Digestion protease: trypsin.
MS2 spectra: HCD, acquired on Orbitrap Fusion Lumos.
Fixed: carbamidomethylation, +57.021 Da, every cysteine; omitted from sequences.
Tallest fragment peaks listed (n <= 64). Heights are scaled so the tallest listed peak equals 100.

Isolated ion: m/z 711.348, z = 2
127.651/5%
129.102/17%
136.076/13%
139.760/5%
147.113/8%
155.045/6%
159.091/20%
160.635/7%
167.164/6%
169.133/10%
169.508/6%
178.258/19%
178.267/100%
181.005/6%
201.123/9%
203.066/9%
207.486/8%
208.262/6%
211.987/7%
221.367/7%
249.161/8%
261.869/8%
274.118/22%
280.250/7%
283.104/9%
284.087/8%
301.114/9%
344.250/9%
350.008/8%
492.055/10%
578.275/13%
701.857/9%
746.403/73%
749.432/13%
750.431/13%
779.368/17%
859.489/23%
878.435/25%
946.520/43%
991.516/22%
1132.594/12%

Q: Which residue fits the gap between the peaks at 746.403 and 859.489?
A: It works out to 113.086, which fits leucine or isoleucine (L/I) (residue mass 113.084).

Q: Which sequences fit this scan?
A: SDSWSLPNLSSTK
Confidence in the match: firm, 99%
Not ruled out: none

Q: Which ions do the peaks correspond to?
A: 147.113 is y1, 746.403 is y7, 859.489 is y8, 946.520 is y9, 1132.594 is y10, 203.066 is b2, 129.102 is y1-H2O, 159.091 is imm W

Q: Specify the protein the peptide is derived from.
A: Rabankyrin-5 (ANKFY1, A0A2I3NE33, Papio anubis), residues 132 to 144.

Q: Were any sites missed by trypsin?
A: Zero missed sites.

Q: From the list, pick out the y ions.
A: y1, y7, y8, y9 and y10.

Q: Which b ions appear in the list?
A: b2.